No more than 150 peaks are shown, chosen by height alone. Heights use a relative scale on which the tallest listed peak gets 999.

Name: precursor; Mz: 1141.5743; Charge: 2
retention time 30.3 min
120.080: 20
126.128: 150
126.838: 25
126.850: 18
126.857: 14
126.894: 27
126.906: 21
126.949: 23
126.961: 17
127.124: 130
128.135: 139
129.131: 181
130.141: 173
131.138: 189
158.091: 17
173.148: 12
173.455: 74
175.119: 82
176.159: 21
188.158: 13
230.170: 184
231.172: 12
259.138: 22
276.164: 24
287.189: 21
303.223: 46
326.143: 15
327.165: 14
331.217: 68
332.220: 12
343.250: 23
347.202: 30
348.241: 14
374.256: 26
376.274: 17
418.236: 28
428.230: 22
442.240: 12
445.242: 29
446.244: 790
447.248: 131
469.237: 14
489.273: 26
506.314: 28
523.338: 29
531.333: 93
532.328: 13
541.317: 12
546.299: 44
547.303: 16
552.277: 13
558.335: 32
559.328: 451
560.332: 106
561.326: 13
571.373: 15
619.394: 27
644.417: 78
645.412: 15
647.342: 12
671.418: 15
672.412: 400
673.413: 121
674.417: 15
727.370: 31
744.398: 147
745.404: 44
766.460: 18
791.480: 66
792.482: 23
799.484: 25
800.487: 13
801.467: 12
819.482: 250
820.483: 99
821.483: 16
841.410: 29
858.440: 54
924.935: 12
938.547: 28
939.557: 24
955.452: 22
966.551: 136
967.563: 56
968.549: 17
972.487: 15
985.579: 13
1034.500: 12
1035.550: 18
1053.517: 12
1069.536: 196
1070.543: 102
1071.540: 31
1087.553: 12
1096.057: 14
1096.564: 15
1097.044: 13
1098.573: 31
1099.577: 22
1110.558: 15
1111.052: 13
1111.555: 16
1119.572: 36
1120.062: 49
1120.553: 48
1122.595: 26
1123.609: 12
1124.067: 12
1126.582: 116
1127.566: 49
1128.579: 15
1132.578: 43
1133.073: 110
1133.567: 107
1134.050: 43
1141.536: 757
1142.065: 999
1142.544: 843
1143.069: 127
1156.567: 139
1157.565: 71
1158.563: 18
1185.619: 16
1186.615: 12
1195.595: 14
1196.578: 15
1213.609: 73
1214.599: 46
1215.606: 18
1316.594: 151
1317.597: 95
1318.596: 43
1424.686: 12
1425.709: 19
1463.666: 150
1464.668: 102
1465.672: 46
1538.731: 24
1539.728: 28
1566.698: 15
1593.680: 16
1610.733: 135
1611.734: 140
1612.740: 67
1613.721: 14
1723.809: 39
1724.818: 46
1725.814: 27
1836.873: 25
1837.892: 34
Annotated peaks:
175.119: y1
276.164: y2
347.202: y3
418.236: y4
489.273: y5
546.299: y6
647.342: y7
744.398: y8
858.440: y9
972.487: y10
1069.536: y11
1156.567: y12
1316.594: y13
1463.666: y14
1610.733: y15
1723.809: y16
1836.873: y17
331.217: b1
446.244: b2
559.328: b3
672.412: b4
819.482: b5
966.551: b6
1126.582: b7
1213.609: b8
1424.686: b10
1538.731: b11
158.091: y1-NH3
259.138: y2-NH3
727.370: y8-NH3
841.410: y9-NH3
955.452: y10-NH3
1593.680: y15-NH3
428.230: b2-H2O
541.317: b3-H2O
801.467: b5-H2O
1195.595: b8-H2O
303.223: a1
531.333: a3
644.417: a4
791.480: a5
938.547: a6
1185.619: a8
1132.578: p-H2O 2+
1133.073: p-NH3 2+
326.143: int. PNN
327.165: int. PTGA
469.237: int. PTGAAA
120.080: imm F
230.170: intact tag
126.128: reporter
127.124: reporter
128.135: reporter
129.131: reporter
130.141: reporter
131.138: reporter
231.172: intact tag isotope
332.220: b1 isotope
447.248: b2 isotope
547.303: y6 isotope
560.332: b3 isotope
673.413: b4 isotope
674.417: b4 2nd isotope
745.404: y8 isotope
792.482: a5 isotope
820.483: b5 isotope
821.483: b5 2nd isotope
939.557: a6 isotope
967.563: b6 isotope
1070.543: y11 isotope
1071.540: y11 2nd isotope
1133.567: p-NH3 2+ isotope
1157.565: y12 isotope
1158.563: y12 2nd isotope
1186.615: a8 isotope
1317.597: y13 isotope
1318.596: y13 2nd isotope
1464.668: y14 isotope
1465.672: y14 2nd isotope
1539.728: b11 isotope
1611.734: y15 isotope
1612.740: y15 2nd isotope
1724.818: y16 isotope
1725.814: y16 2nd isotope
1837.892: y17 isotope
Top hit: (+229.16)-TDIIFFC(+57.02)SPNNPTGAAATR, 0.99
Modified residues: a TMT 6/10/11-plex tag on the N-terminus and carbamidomethylation on C7
Chemical formula: C97[13C]4H157N26[15N]O31S
Precursor error: -1.0 ppm
Matched intensity: 64%
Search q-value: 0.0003
Protein match: LL-diaminopimelate aminotransferase, chloroplastic (DAP, Q93ZN9)
Observed mass: 2281.134 Da

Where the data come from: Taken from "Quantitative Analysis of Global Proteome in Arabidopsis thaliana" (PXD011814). Taxon: Arabidopsis thaliana. Sample conditions: material: seedling. The proteins underwent trypsin digestion. Note that the data were acquired on Q Exactive with HCD fragmentation.